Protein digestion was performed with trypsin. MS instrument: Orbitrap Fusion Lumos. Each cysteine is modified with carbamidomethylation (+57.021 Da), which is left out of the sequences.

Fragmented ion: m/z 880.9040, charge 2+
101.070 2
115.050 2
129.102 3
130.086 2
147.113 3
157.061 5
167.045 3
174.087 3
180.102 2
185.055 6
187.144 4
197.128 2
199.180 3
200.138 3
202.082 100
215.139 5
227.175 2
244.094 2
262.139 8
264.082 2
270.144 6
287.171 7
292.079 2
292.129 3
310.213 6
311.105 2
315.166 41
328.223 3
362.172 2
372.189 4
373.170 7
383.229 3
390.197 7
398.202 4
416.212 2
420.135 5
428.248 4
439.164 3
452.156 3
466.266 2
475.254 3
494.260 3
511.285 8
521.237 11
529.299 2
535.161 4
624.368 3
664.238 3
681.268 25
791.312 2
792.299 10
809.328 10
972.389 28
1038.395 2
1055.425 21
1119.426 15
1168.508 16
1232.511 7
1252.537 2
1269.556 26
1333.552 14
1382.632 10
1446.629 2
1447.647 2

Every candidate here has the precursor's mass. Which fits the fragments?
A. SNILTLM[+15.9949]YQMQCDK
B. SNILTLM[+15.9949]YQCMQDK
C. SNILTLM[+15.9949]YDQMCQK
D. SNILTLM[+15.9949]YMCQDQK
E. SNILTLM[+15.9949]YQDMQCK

Answer: B, SNILTLM[+15.9949]YQCMQDK.

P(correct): 0.99
Peak labels: 101.070 [imm(Q)]; 129.102 [y1-H2O]; 130.086 [y1-NH3]; 147.113 [y1]; 174.087 [a2]; 185.055 [b2-NH3]; 187.144 [int LT-CO]; 197.128 [int LT-H2O]; 199.180 [int IL-CO]; 202.082 [b2]; 215.139 [int LT]; 227.175 [int IL]; 244.094 [int QD]; 262.139 [y2]; 264.082 [int CM-CO]; 287.171 [a3]; 292.079 [int CM]; 292.129 [int YQ]; 310.213 [int ILT-H2O]; 311.105 [int M[+15.9949]Y]; 315.166 [b3]; 328.223 [int ILT]; 362.172 [int TLM[+15.9949]]; 372.189 [y3-H2O]; 373.170 [y3-NH3]; 390.197 [y3]; 420.135 [int QCM]; 428.248 [b4]; 439.164 [int M[+15.9949]YQ]; 452.156 [int YQC]; 511.285 [b5-H2O]; 521.237 [y4]; 529.299 [b5]; 535.161 [int CMQD]; 624.368 [b6-H2O]; 664.238 [y5-NH3]; 681.268 [y5]; 791.312 [y6-H2O]; 792.299 [y6-NH3]; 809.328 [y6]; 972.389 [y7]; 1055.425 [y8-CH4SO]; 1119.426 [y8]; 1168.508 [y9-CH4SO]; 1232.511 [y9]; 1269.556 [y10-CH4SO]; 1333.552 [y10]; 1446.629 [y11]